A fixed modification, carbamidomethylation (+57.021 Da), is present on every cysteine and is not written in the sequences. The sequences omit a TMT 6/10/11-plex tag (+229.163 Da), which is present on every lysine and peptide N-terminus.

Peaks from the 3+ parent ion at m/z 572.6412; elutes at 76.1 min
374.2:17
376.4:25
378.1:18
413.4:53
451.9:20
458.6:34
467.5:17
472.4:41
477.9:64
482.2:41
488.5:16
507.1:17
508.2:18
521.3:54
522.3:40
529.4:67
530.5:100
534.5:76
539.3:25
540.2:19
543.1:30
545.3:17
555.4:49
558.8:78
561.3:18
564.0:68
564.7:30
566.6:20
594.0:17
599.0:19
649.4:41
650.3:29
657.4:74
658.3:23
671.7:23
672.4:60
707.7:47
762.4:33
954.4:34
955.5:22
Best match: PAMQPAEIQFAQR 99%
Theoretical neutral mass: 1714.9028 Da | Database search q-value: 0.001 | Protein's organism: Homo sapiens | Precursor neutral mass: 1714.902 Da
Identified fragments: 374.2 y3, 413.4 b6^2, 477.9 b7^2, 482.2 y8^2, 521.3 y4, 529.4 b3, 530.5 y9^2, 534.5 b8^2, 566.6 prec-H2O^3, 649.4 y5, 657.4 b4, 658.3 b4 M+1, 707.7 b11^2, 762.4 y6, 954.4 b7, 955.5 b7 M+1

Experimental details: The origin of the sample is Homo sapiens. Experimental condition: fraction: 2. Digestion: trypsin. The instrument was Orbitrap Fusion Lumos, and the fragmentation method was CID. Fragment m/z values are accurate only to about 0.5.